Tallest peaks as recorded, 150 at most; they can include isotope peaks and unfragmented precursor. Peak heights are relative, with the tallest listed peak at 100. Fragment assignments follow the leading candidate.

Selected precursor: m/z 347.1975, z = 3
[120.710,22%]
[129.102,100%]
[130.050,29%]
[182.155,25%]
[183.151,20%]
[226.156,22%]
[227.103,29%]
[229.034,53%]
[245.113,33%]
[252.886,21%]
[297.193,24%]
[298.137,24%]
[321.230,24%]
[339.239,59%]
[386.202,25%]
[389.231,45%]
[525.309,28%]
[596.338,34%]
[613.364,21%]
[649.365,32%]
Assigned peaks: 130.050 -> y1-H2O, 226.156 -> b2, 227.103 -> y2-H2O, 245.113 -> y2, 297.193 -> int KAP, 298.137 -> y3-H2O, 321.230 -> b3-H2O, 339.239 -> b3, 386.202 -> int ADAK, 389.231 -> b8-H2O++, 525.309 -> b5, 596.338 -> b6
Proposed peptides:
1) KPIADAKAPE, confident, 99%
PTMs: none; Precursor error: -0.3 ppm; Intensity explained: 56%; Bond coverage: 5 of 9; Protein: Microtubule-associated protein 4 (MAP4, P27816); Protein positions: 774-783; Order taken from the database: K1-P2, A4-D5, K7-A8, P9-E10

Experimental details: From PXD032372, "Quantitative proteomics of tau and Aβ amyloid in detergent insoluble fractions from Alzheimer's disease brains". The sample analysed here came from Homo sapiens. The sample: material: frontal cortex; clinical group: Alzheimer's disease. Enzyme used for proteolysis: Lys-N. Instrument used: Orbitrap Eclipse. Fragmentation used: HCD.